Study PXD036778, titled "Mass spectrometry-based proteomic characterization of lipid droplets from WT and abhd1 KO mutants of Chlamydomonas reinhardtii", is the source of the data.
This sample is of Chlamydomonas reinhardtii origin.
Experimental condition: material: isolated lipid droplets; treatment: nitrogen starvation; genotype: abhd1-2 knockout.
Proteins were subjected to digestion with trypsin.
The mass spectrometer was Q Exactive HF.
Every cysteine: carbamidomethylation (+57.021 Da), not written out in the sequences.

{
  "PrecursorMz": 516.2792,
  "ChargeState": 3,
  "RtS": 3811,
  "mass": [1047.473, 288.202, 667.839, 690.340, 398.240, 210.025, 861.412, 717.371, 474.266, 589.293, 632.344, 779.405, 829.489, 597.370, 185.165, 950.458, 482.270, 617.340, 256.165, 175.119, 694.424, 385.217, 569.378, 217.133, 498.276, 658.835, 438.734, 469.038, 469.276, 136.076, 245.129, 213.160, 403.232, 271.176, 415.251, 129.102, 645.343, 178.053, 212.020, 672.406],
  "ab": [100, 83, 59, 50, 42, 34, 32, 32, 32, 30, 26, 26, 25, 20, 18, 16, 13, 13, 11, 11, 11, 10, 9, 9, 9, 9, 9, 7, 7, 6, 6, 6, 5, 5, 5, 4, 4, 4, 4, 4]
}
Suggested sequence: LVVREPYTDADLR (99%)
Error: +0.4 ppm; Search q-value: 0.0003; Source protein: Uncharacterized protein (CHLRE_08g375350v5, A0A2K3DHN3); Location: 65-77; Observed mass: 1545.816 Da; Residues the ladder does not order: V3-E5
Identified fragments: {"y2": 288.202, "y11(2+)": 667.839, "y6": 690.340, "y12(2+)": 717.371, "y4": 474.266, "y5": 589.293, "b5": 597.370, "a2": 185.165, "y8": 950.458, "internal VREP": 482.270, "y1": 175.119, "b6": 694.424, "y3-H2O": 385.217, "a5": 569.378, "y11-H2O(2+)": 658.835, "imm(Y)": 136.076, "b2": 213.160, "y3": 403.232, "y2-NH3": 271.176}
Probably co-isolated: GVPFYAPPGK (2+), giving y4 398.240, y5 469.276, y6 632.344, y7 779.405